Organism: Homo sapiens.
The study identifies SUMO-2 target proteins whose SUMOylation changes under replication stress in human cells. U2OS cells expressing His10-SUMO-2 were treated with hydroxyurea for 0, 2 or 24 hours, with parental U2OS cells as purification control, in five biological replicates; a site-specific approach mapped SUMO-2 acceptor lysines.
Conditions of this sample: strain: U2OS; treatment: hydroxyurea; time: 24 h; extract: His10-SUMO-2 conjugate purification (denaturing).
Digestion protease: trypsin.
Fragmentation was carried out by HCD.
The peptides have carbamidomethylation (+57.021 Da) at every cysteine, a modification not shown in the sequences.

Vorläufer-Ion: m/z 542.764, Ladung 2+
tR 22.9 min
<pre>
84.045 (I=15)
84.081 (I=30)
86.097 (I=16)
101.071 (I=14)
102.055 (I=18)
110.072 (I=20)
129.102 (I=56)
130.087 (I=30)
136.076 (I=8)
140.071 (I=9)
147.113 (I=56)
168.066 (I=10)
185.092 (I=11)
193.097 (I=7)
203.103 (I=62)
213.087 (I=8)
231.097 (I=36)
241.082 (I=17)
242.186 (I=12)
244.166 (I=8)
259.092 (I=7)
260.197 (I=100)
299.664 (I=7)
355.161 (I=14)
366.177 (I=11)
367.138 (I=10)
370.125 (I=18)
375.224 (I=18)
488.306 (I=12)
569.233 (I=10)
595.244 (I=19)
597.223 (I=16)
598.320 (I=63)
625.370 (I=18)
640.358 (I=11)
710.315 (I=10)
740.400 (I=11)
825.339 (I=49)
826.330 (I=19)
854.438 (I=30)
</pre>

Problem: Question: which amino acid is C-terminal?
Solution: Lysine (K).

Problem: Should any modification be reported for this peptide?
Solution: Yes, this peptide carries deamidation on N7.

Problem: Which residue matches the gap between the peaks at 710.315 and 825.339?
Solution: Gap of 115.024 observed, consistent with residue mass 115.027 for asparagine (N) with deamidation.

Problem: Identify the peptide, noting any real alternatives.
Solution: {"TENDHIN(deam)LK": 0.90}

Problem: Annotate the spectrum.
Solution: 84.045 imm. E-H2O, 84.081 imm. K-NH3, 86.097 imm. L/I, 102.055 imm. E, 110.072 imm. H, 129.102 y1-H2O, 130.087 y1-NH3, 147.113 y1, 203.103 a2, 213.087 b2-H2O, 231.097 b2, 242.186 y2-H2O, 260.197 y2, 366.177 internal DHI, 367.138 internal NDH, 375.224 y3, 488.306 y4, 569.233 a5, 597.223 b5, 625.370 y5, 710.315 b6, 740.400 y6, 825.339 b7, 854.438 y7

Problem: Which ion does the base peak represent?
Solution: The peak at m/z 260.197 is y2: the last 2 residues (LK), charge 1+.

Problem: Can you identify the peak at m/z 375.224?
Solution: m/z 375.224 is labelled y3, which refers to the last 3 residues (NLK), charge 1+.

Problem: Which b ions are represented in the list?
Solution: b2, b5, b6 and b7.